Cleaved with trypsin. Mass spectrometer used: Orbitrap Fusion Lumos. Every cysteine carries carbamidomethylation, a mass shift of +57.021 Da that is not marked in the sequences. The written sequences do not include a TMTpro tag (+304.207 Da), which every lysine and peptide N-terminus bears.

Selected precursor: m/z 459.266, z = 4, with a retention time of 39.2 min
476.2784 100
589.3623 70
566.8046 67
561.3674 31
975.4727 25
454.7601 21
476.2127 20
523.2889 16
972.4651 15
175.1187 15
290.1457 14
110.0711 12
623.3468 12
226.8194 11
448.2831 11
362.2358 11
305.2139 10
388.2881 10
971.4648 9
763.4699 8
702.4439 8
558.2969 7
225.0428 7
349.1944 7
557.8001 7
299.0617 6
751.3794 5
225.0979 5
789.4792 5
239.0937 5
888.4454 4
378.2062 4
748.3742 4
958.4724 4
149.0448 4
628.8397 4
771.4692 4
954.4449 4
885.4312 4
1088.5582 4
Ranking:
#1 GNLISHKGEDR, probability 0.99
Mods: only the fixed ones; Molecular formula: C66[13C]14H134N20[15N]4O24; Intensity explained: 77%; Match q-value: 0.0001; Precursor neutral mass: 1833.035 Da
Peak annotations: 110.07 imm H | 175.12 y1+ | 225.10 int SH | 290.15 y2+ | 305.21 whole tag | 349.19 y6+++ | 362.24 b1+ | 378.21 y7+++ | 448.28 a2+ | 454.76 y5++ | 476.21 y4+ | 476.28 b2+ | 523.29 y6++ | 557.80 y7-H2O++ | 558.30 y7-NH3++ | 561.37 a3+ | 566.80 y7++ | 589.36 b3+ | 623.35 y8++ | 702.44 b4+ | 771.47 b5-H2O+ | 789.48 b5+